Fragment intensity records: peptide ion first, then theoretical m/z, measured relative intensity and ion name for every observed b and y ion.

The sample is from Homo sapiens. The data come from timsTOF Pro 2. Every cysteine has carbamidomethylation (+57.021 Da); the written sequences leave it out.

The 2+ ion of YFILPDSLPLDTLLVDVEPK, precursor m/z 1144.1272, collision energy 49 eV
244.166 (6) y2
311.139 (40) b2
373.208 (6) y3
424.223 (100) b3
472.277 (6) y4
537.307 (36) b4
587.304 (19) y5
634.360 (3) b5
686.372 (3) y6
749.387 (1) b6
799.456 (5) y7
836.419 (11) b7
912.540 (3) y8
949.503 (11) b8
1013.588 (7) y9
1046.556 (3) b9
1128.615 (2) y10
1159.640 (2) b10
1241.699 (3) y11
1274.667 (1) b11
1338.751 (26) y12
1375.714 (2) b12
1451.836 (3) y13
1488.798 (1) b13
1538.868 (3) y14
1653.895 (2) y15

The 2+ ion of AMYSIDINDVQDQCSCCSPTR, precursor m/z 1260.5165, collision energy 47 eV
373.219 (35) y3
460.251 (62) y4
566.264 (100) b5
681.291 (75) b6
780.313 (88) y6
794.375 (29) b7
867.345 (18) y7
1023.445 (29) b9
1027.375 (31) y8
1122.514 (32) b10
1155.434 (15) y9
1250.572 (97) b11
1365.599 (46) b12
1398.520 (15) y11

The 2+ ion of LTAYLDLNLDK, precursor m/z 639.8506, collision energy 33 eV
262.140 (73) y2
375.224 (73) y3
449.239 (29) b4
489.267 (72) y4
602.351 (88) y5
677.350 (34) b6
717.378 (81) y6
830.462 (53) y7
993.525 (98) y8
1064.562 (100) y9
1132.589 (31) b10
1165.610 (27) y10

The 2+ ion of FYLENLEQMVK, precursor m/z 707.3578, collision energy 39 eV
311.139 (25) b2
377.222 (45) y3
424.223 (27) b3
505.280 (21) y4
634.323 (100) y5
747.407 (36) y6
861.450 (30) y7
909.435 (23) b7
990.492 (52) y8
1103.577 (61) y9
1266.640 (11) y10

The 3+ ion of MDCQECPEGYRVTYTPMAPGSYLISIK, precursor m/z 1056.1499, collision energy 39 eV
347.229 (10) y3
407.105 (25) b3
489.287 (86) y9++
524.805 (100) y10++
535.164 (57) b4
573.397 (10) y5
638.852 (69) y12++
664.207 (80) b5
689.376 (23) y13++
713.763 (11) b11++
736.460 (29) y6
763.297 (46) b12++
813.821 (50) b13++
824.237 (53) b6
895.353 (41) b14++
945.876 (27) b15++
949.016 (72) y17++
977.567 (28) y9
1030.548 (10) y18++
1048.604 (64) y10
1059.059 (11) y19++
1095.442 (22) b18++
1107.354 (12) b9
1143.968 (12) b19++
1172.106 (24) y21++
1179.644 (11) y11
1252.122 (32) y22++
1270.417 (41) b10
1276.697 (26) y12
1316.643 (76) y23++
1377.745 (12) y13
1380.672 (22) y24++
1518.201 (81) y26++
1540.808 (32) y14
1626.635 (11) b13

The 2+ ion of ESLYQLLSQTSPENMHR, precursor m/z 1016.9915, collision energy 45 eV
443.218 (52) y3
493.229 (100) b4
734.372 (96) b6
783.357 (24) y6
847.456 (22) b7
870.389 (26) y7
934.488 (50) b8
971.436 (46) y8
1062.547 (22) b9
1099.495 (96) y9
1186.527 (22) y10
1299.611 (24) y11
1540.754 (46) y13

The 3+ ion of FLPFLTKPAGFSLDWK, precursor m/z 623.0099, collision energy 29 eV
333.192 (11) y2
510.761 (11) y9++
574.809 (56) y10++
681.874 (100) y12++
755.409 (31) y13++
803.935 (84) y14++
1020.515 (48) y9
1148.610 (26) y10